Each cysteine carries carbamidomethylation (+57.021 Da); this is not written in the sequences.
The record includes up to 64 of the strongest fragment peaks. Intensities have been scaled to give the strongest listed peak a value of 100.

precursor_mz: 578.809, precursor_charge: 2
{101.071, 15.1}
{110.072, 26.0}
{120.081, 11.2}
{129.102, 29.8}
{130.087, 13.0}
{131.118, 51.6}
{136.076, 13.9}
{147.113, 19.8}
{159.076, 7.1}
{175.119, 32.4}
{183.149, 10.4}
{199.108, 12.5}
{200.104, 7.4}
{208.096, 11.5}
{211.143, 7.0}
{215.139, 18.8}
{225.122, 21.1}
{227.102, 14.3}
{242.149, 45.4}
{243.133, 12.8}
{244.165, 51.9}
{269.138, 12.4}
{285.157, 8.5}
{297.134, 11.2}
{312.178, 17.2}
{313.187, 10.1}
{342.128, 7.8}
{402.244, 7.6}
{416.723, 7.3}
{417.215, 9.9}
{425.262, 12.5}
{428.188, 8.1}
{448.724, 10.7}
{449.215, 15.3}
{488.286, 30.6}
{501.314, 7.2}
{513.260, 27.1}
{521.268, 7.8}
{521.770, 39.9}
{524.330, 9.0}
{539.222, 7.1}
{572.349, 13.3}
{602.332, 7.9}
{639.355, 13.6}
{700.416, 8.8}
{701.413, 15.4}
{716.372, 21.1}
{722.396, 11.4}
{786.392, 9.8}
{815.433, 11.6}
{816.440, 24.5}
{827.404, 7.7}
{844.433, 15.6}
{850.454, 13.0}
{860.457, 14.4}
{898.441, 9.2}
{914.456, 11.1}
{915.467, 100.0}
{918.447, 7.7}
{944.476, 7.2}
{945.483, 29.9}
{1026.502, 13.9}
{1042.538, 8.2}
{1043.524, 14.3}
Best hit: LQAQNNPFPK [99%]
PTMs: none; Protein match: Mitochondrial glutathione transporter SLC25A40 (Slc25a40, Q8BGP6); Residues: 44-53; Order taken from the database: P7-F8
Assigned peaks: 101.071 immonium Q, 120.081 immonium F, 129.102 y1-H2O, 130.087 y1-NH3, 147.113 y1, 225.122 b2-NH3, 242.149 b2, 244.165 y2, 313.187 b3, 428.188 AQNN internal, 488.286 y4, 602.332 y5, 716.372 y6, 827.404 y7-NH3, 844.433 y7, 898.441 y8-NH3, 915.467 y8, 1026.502 y9-NH3, 1043.524 y9
Likely also present: LPEDQAVINR, 2+, precursor 577.81. Ions: 175.119 y1, 211.143 b2, 402.244 y3, 501.314 y4, 572.349 y5, 815.433 y7, 944.476 y8

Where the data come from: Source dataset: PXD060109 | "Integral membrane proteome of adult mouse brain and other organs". Sample origin: Mus musculus. Experimental condition: genotype: wild type; material: kidney; extract: integral membrane fraction (carbonate-extracted); time: adult. The proteins underwent trypsin digestion.